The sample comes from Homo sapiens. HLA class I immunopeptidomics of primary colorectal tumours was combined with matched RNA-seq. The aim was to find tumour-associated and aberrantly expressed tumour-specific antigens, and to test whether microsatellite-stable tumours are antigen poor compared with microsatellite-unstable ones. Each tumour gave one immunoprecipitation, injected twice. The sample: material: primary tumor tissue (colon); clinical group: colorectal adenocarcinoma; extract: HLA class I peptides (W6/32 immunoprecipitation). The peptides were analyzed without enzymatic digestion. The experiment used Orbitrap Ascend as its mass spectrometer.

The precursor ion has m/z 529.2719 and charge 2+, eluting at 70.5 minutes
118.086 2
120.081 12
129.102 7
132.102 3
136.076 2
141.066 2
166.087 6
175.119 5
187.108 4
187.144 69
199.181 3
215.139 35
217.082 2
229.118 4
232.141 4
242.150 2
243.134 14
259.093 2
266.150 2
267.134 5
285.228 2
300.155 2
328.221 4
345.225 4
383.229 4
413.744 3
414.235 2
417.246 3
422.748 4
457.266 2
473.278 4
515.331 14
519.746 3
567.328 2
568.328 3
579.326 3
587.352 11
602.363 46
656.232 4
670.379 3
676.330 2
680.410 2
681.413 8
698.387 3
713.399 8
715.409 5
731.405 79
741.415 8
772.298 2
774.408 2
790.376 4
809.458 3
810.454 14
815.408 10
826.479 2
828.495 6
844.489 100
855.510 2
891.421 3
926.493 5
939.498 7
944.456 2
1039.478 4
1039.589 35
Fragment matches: {"815.41": "y7", "944.46": "y8 +E", "243.13": "b2 +IE", "215.14": "a2", "328.22": "a3"}
Proposed sequence: IELQSHLSM
Probability: 40%
Observed mass: 1056.529 Da
Likely co-fragmented peptide: TLIESGIIGR, 2+, precursor 529.81. Ions: y1 175.12, y2 232.14, y3 345.23, b4 457.27, y5 515.33, y6 602.36, y7 731.41, y8 844.49